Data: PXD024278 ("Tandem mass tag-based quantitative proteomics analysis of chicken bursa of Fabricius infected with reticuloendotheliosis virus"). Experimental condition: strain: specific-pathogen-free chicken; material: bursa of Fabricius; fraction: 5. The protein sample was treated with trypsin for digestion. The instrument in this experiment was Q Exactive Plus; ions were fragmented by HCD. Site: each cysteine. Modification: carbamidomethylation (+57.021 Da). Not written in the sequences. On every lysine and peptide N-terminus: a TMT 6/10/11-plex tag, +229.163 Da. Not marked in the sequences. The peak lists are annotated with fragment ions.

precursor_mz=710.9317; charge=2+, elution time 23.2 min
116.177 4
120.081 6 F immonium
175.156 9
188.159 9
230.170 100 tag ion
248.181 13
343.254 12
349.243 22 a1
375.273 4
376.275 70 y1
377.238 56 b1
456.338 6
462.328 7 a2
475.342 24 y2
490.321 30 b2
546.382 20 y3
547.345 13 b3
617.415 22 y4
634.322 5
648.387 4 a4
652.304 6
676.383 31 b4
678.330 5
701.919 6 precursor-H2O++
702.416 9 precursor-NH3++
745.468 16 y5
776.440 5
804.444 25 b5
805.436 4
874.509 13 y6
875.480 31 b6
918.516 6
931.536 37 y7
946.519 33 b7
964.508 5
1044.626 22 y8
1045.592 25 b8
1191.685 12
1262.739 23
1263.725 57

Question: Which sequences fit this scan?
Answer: {"FLGEQAAVK": "high"}

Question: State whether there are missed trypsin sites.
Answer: It has none.